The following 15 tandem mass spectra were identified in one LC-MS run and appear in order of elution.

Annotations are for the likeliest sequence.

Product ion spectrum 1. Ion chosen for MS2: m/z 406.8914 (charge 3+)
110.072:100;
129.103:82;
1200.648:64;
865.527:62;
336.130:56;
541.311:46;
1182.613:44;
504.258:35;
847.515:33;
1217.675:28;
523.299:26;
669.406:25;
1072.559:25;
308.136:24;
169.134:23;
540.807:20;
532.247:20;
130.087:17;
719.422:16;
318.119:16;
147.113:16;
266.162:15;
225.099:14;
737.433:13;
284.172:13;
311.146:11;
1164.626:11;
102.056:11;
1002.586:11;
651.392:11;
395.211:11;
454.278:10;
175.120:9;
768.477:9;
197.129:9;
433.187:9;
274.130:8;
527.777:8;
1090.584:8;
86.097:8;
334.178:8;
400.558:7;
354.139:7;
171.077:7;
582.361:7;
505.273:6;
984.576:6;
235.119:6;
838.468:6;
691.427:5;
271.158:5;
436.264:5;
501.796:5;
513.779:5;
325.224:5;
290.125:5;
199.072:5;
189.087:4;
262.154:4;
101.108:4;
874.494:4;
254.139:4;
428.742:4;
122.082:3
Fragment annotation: 147.11 [y1], 284.17 [y2], 454.28 [y4], 541.31 [y5], 271.16 [y5^2], 669.41 [y6], 768.48 [y7], 865.53 [y8], 1002.59 [y9], 501.80 [y9^2], 354.14 [b3], 1072.56 [b10], 129.10 [y1-18], 130.09 [y1-17], 266.16 [y2-18], 523.30 [y5-18], 262.15 [y5-18^2], 651.39 [y6-18], 847.52 [y8-18], 984.58 [y9-18], 199.07 [b2-18], 336.13 [b3-18], 433.19 [b4-18], 532.25 [b5-18], 527.78 [b10-18^2], 102.06 [a1], 189.09 [a2], 169.13 [internal PV-28], 197.13 [internal PV], 225.10 [internal SH], 235.12 [internal HP], 325.22 [internal PVK], 582.36 [internal PVKSGI], 86.10 [immonium L/I], 101.11 [immonium K], 110.07 [immonium H]
Rank 1: ESHPVKSGIHK (confident, 99%)

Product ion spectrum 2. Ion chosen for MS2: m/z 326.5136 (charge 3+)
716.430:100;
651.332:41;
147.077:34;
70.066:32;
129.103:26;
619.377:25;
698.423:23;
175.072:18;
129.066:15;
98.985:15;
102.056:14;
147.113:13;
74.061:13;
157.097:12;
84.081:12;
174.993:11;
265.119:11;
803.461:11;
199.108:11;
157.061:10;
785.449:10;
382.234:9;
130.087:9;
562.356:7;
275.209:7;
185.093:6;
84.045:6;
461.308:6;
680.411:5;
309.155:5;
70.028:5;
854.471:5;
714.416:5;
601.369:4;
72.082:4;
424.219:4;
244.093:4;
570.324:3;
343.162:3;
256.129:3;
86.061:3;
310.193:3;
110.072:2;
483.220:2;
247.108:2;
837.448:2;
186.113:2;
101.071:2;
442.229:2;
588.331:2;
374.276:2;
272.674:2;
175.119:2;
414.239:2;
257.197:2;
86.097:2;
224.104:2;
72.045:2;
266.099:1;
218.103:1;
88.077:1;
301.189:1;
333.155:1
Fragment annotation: 147.11 [y1], 74.06 [y1^2], 275.21 [y2], 374.28 [y3], 461.31 [y4], 562.36 [y5], 619.38 [y6], 310.19 [y6^2], 716.43 [y7], 803.46 [y8], 175.07 [b2], 129.10 [y1-18], 130.09 [y1-17], 257.20 [y2-18], 272.67 [y5-18^2], 601.37 [y6-18], 301.19 [y6-18^2], 698.42 [y7-18], 785.45 [y8-18], 157.06 [b2-18], 244.09 [b3-18], 147.08 [a2], 157.10 [internal SP-28], 185.09 [internal SP], 256.13 [internal PGT], 343.16 [internal SPGT], 442.23 [internal PGTSV], 570.32 [internal PGTSVK], 70.07 [immonium P], 72.08 [immonium V], 84.08 [immonium K-17]
Rank 1: SSSPGTSVKK (confident, 99%)

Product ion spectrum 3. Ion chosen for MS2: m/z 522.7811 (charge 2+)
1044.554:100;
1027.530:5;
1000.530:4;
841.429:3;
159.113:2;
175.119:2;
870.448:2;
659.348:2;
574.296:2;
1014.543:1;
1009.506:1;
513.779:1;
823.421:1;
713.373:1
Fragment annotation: 175.12 [y1], 574.30 [y5], 659.35 [b6], 870.45 [b8], 713.37 [y6-17], 841.43 [y7-17], 159.11 [a2], 513.78 [parent-18^2], 1044.55 [parent]
Rank 1: SVQRSTPNR (probable, 90%)

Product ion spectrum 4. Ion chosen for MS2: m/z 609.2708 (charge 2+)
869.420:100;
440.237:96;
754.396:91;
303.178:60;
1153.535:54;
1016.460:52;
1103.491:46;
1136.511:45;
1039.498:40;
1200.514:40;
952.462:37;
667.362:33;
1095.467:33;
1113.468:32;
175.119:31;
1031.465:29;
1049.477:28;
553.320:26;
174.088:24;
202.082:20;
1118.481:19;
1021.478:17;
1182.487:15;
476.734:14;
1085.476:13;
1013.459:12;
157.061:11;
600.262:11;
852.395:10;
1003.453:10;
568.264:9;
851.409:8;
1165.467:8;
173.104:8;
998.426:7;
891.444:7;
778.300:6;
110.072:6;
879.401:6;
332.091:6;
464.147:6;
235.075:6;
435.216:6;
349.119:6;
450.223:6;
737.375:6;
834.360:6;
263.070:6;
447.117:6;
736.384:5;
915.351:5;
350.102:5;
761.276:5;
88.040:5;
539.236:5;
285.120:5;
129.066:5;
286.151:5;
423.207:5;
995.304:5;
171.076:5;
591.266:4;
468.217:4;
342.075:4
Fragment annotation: 175.12 [y1], 303.18 [y2], 440.24 [y3], 553.32 [y4], 667.36 [y5], 754.40 [y6], 869.42 [y7], 435.22 [y7^2], 1016.46 [y8], 1103.49 [y9], 202.08 [b2], 349.12 [b3], 464.15 [b4], 778.30 [b7], 286.15 [y2-17], 423.21 [y3-17], 736.38 [y6-18], 737.38 [y6-17], 851.41 [y7-18], 852.40 [y7-17], 952.46 [y8-64], 1039.50 [y9-64], 1085.48 [y9-18], 285.12 [b3-64], 332.09 [b3-17], 447.12 [b4-17], 761.28 [b7-17], 174.09 [a2], 600.26 [parent-18^2], 235.08 [internal SM[+15.9949]], 263.07 [internal M[+15.9949]D], 350.10 [internal SM[+15.9949]D], 88.04 [immonium D], 110.07 [immonium H]
Rank 1: NSM[+15.9949]DSNIHQR (confident, 99%)

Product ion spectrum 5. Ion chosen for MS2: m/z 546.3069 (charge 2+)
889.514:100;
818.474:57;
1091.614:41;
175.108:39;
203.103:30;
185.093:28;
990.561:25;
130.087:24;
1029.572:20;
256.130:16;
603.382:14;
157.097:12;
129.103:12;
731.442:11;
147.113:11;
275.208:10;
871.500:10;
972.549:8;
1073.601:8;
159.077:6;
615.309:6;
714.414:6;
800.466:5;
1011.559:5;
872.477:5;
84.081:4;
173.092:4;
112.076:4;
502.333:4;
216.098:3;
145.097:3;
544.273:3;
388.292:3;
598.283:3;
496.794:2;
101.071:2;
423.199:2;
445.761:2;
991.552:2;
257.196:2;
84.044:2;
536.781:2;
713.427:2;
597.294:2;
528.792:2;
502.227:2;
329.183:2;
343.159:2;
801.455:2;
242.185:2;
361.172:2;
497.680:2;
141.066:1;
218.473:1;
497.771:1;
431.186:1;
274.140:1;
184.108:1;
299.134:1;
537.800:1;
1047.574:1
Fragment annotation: 147.11 [y1], 275.21 [y2], 388.29 [y3], 502.33 [y4], 603.38 [y5], 731.44 [y6], 818.47 [y7], 889.51 [y8], 990.56 [y9], 203.10 [b2], 274.14 [b3], 361.17 [b4], 129.10 [y1-18], 130.09 [y1-17], 257.20 [y2-18], 713.43 [y6-18], 714.41 [y6-17], 800.47 [y7-18], 801.46 [y7-17], 871.50 [y8-18], 872.48 [y8-17], 972.55 [y9-18], 185.09 [b2-18], 256.13 [b3-18], 343.16 [b4-18], 175.11 [a2], 1091.61 [parent], 141.07 [internal AS-18], 145.10 [internal TA-28], 159.08 [internal AS], 173.09 [internal TA], 216.10 [internal SQ], 242.19 [internal IK], 329.18 [internal TNI], 431.19 [internal SQTN], 84.04 [immonium Q-17], 84.08 [immonium K-17], 101.07 [immonium Q]
Rank 1: TTASQTNIKK (confident, 99%)

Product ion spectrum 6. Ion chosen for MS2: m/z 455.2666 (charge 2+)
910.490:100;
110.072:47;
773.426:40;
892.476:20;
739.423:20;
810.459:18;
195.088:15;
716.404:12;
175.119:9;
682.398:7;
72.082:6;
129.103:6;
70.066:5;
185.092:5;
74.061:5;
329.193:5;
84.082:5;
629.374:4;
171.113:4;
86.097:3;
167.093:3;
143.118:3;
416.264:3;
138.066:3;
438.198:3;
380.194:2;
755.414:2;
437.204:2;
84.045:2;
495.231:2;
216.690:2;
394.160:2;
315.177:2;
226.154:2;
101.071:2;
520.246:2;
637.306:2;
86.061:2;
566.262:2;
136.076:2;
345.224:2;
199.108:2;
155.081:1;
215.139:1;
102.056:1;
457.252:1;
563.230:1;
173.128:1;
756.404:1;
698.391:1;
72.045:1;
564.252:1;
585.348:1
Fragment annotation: 175.12 [y1], 329.19 [y3], 457.25 [y4], 585.35 [y5], 682.40 [y6], 739.42 [y7], 810.46 [y8], 171.11 [b2], 143.12 [a2], 70.07 [immonium P], 72.08 [immonium V], 84.05 [immonium Q-17], 84.08 [immonium K-17], 101.07 [immonium Q]
Rank 1: VAGPKQPGR (confident, 99%)
Looks chimeric with: HGSNVAAVR (2+, m/z 455.75): 195.09 [b2], 345.22 [y3], 416.26 [y4], 495.23 [b5], 629.37 [y6], 637.31 [b7], 716.40 [y7], 773.43 [y8]

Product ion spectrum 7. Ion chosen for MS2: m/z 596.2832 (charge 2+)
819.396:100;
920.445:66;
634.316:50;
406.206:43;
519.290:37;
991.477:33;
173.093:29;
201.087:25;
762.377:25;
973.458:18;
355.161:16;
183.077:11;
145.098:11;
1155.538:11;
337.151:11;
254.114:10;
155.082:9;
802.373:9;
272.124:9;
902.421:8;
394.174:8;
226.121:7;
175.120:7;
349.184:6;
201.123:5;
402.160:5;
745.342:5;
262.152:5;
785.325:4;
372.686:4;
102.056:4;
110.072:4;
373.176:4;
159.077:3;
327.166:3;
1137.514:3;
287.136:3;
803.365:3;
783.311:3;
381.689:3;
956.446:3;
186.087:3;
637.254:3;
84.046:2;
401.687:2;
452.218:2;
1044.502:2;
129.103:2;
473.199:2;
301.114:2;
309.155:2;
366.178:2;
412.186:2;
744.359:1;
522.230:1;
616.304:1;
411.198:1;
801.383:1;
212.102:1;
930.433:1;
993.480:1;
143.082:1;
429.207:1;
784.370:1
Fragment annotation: 175.12 [y1], 262.15 [y2], 349.18 [y3], 406.21 [y4], 519.29 [y5], 634.32 [y6], 762.38 [y7], 381.69 [y7^2], 819.40 [y8], 920.45 [y9], 991.48 [y10], 201.09 [b2], 272.12 [b3], 373.18 [b4], 616.30 [y6-18], 744.36 [y7-18], 745.34 [y7-17], 372.69 [y7-18^2], 801.38 [y8-18], 802.37 [y8-17], 401.69 [y8-17^2], 452.22 [y9-17^2], 1044.50 [y11-18], 183.08 [b2-18], 254.11 [b3-18], 355.16 [b4-18], 412.19 [b5-18], 102.06 [a1], 173.09 [a2], 143.08 [internal AA], 159.08 [internal TG], 186.09 [internal GQ], 287.14 [internal TGQ], 301.11 [internal GQD], 402.16 [internal TGQD], 84.05 [immonium E-18]
Rank 1: EAATGQDLGSSR (confident, 99%)

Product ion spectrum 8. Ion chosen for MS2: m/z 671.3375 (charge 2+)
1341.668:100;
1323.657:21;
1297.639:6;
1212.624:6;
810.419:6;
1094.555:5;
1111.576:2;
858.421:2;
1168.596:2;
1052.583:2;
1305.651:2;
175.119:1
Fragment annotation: 175.12 [y1], 858.42 [y7], 1111.58 [y9], 1212.62 [y10], 1094.56 [y9-17], 1341.67 [parent]
Rank 1: ETPRWGSPQQR (probable, 90%)

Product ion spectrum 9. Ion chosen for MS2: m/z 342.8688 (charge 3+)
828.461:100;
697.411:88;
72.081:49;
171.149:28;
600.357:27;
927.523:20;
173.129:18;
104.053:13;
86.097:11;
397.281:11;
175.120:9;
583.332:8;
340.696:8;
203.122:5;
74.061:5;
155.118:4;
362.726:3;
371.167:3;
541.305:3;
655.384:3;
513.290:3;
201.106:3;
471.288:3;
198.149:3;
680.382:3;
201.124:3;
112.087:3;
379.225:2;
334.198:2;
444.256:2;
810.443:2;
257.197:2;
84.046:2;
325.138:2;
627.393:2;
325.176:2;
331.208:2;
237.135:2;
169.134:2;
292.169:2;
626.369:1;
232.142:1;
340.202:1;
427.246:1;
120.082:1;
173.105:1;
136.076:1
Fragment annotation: 175.12 [y1], 600.36 [y5], 697.41 [y6], 828.46 [y7], 927.52 [y8], 427.25 [b4], 583.33 [y5-17], 292.17 [y5-17^2], 680.38 [y6-17], 340.20 [y6-18^2], 340.70 [y6-17^2], 810.44 [y7-18], 171.15 [a2], 72.08 [immonium V], 74.06 [immonium T], 104.05 [immonium M], 112.09 [immonium R-17]
Rank 1: VVMPPTRAR (probable, 90%)

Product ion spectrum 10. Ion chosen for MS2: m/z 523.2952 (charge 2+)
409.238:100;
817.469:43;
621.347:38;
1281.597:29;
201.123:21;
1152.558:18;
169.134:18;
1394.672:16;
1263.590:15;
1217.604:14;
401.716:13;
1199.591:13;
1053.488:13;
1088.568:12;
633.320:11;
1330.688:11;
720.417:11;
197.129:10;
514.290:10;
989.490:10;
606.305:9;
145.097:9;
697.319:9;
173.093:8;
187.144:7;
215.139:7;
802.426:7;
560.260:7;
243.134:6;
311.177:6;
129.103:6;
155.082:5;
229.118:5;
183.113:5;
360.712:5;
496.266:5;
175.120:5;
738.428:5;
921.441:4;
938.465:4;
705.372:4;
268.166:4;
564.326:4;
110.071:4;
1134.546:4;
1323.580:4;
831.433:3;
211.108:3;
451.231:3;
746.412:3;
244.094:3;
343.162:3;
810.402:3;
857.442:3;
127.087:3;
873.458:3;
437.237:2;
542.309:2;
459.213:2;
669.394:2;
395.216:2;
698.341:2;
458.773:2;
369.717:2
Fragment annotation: 175.12 [y1], 564.33 [y5], 621.35 [y6], 311.18 [y6^2], 720.42 [y7], 360.71 [y7^2], 817.47 [y8], 409.24 [y8^2], 458.77 [y9^2], 229.12 [b2], 211.11 [b2-18], 201.12 [a2], 514.29 [parent-18^2], 169.13 [internal VP-28], 197.13 [internal VP]
Rank 1: EVPVGGFKGR (confident, 99%)

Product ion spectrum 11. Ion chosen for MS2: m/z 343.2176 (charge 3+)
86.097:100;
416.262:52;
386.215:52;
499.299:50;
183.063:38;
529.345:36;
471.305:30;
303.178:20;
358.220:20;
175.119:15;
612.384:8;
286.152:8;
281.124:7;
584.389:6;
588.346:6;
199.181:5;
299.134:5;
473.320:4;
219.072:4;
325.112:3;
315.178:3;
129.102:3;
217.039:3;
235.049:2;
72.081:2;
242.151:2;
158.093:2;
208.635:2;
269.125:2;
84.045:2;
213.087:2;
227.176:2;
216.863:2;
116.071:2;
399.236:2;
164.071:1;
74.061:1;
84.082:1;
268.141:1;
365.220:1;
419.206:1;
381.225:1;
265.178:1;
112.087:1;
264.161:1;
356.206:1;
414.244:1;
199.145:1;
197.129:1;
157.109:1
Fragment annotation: 175.12 [y1], 303.18 [y2], 416.26 [y3], 208.64 [y3^2], 529.35 [y4], 265.18 [y4^2], 315.18 [b3], 158.09 [b3^2], 386.22 [b4], 499.30 [b5], 612.38 [b6], 157.11 [y1-18], 286.15 [y2-17], 399.24 [y3-17], 358.22 [a4], 471.31 [a5], 584.39 [a6], 199.18 [internal II-28], 227.18 [internal II], 242.15 [internal IQ], 84.05 [immonium Q-17], 86.10 [immonium L/I], 112.09 [immonium R-17]
Rank 1: RASAIIIQR (confident, 99%)

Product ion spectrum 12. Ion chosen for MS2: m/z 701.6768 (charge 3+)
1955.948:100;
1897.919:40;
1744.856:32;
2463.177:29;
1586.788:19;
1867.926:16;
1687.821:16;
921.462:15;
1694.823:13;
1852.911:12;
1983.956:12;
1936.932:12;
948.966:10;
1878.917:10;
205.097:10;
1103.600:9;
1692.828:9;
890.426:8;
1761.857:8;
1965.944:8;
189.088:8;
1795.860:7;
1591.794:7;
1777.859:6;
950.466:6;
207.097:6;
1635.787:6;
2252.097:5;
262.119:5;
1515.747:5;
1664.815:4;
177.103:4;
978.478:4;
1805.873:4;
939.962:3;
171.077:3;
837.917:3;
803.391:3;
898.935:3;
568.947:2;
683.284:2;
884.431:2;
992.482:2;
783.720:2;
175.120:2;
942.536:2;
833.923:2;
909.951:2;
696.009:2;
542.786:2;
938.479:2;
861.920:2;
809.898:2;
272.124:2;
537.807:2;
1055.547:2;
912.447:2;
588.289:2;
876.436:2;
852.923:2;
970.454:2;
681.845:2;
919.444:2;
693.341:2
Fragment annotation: 207.10 [y2], 588.29 [y11^2], 1515.75 [y14], 1586.79 [y15], 1687.82 [y16], 1744.86 [y17], 921.46 [y18^2], 1955.95 [y20], 978.48 [y20^2], 205.10 [b2], 262.12 [b3], 1694.82 [b17], 1795.86 [b18], 948.97 [b19^2], 1983.96 [b20], 992.48 [b20^2], 189.09 [y2-18], 912.45 [y18-18^2], 1777.86 [b18-18], 1878.92 [b19-18], 939.96 [b19-18^2], 1965.94 [b20-18], 177.10 [a2], 696.01 [parent-17^3], 272.12 [internal PSS]
Rank 1: FGGPGTASRPSSSRSYVTTST (confident, 99%)

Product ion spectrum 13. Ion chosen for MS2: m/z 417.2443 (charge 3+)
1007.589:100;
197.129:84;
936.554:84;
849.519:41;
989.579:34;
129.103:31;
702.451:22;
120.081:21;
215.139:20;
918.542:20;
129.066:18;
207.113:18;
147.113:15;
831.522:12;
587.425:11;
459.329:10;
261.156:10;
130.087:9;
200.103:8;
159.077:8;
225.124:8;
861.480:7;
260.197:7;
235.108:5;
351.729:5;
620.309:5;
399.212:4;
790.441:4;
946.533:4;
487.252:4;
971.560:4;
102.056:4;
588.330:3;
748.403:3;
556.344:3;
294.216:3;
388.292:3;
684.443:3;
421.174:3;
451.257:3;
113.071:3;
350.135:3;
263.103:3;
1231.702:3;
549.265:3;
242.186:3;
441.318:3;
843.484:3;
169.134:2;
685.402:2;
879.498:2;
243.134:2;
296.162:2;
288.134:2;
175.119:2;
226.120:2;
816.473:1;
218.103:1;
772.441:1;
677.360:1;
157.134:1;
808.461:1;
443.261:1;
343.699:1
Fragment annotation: 147.11 [y1], 260.20 [y2], 388.29 [y3], 459.33 [y4], 587.43 [y5], 294.22 [y5^2], 702.45 [y6], 351.73 [y6^2], 849.52 [y7], 936.55 [y8], 1007.59 [y9], 243.13 [b2], 129.10 [y1-18], 130.09 [y1-17], 242.19 [y2-18], 441.32 [y4-18], 684.44 [y6-18], 918.54 [y8-18], 989.58 [y9-18], 225.12 [b2-18], 296.16 [b3-18], 487.25 [b9-17^2], 102.06 [a1], 215.14 [a2], 159.08 [internal AS], 207.11 [internal SF-28], 235.11 [internal SF], 263.10 [internal FD], 350.14 [internal SFD], 421.17 [internal ASFD], 443.26 [internal DKAK], 120.08 [immonium F]
Rank 1: EIASFDKAKLK (confident, 99%)

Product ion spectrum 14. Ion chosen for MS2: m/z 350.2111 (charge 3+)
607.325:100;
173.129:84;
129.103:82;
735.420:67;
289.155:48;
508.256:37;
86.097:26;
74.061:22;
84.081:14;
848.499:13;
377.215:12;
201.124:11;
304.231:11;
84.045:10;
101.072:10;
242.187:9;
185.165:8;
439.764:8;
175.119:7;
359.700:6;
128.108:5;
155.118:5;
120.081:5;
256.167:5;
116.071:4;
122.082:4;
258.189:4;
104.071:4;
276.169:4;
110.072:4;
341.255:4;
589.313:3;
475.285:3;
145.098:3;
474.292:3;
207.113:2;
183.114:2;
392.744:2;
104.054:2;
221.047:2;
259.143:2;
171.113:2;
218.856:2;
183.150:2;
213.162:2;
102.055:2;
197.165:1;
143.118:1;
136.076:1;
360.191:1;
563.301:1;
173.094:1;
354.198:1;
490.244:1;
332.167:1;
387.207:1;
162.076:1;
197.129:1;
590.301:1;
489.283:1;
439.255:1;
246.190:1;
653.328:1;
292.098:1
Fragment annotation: 175.12 [y1], 276.17 [y2], 377.22 [y3], 508.26 [y4], 607.33 [y5], 735.42 [y6], 848.50 [y7], 474.29 [y8^2], 201.12 [b2], 259.14 [y2-17], 360.19 [y3-17], 490.24 [y4-18], 589.31 [y5-18], 590.30 [y5-17], 359.70 [y6-17^2], 183.11 [b2-18], 74.06 [a1], 173.13 [a2], 185.17 [internal VI-28], 213.16 [internal VI], 242.19 [internal IK], 332.17 [internal VMT], 341.26 [internal VIK], 84.08 [immonium K-17], 86.10 [immonium L/I], 104.05 [immonium M]
Rank 1: TVIKVMTTR (confident, 99%)

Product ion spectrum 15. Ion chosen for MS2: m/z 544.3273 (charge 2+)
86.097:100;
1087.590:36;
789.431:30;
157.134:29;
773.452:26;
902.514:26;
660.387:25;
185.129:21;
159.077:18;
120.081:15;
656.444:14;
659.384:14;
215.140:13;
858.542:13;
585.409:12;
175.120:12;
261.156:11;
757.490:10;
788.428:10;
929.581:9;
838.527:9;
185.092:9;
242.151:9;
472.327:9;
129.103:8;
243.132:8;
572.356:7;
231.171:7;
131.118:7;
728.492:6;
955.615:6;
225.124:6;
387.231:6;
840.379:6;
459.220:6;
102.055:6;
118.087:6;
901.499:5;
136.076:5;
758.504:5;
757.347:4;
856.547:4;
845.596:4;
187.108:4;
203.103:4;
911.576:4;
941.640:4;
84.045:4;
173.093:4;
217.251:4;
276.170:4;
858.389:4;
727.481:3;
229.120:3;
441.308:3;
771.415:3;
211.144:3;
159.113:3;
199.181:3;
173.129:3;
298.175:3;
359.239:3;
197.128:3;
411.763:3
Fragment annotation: 175.12 [y1], 359.24 [y3], 472.33 [y4], 585.41 [y5], 656.44 [y6], 757.49 [y7], 858.54 [y8], 929.58 [y9], 159.08 [b2], 911.58 [y9-18], 86.10 [immonium L/I]
Rank 1: SAATTAILIAR (confident, 99%)

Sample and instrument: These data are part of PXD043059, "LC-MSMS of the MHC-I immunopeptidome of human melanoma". Sample source (organism): Homo sapiens. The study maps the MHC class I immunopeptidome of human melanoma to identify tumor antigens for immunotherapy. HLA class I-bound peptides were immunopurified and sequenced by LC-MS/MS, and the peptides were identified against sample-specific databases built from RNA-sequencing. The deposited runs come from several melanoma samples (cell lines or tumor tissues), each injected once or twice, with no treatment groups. The sample: extract: MHC class I immunoprecipitated peptides. No protease step here; the peptides were measured undigested. Tandem mass spectra were obtained on orbitrap.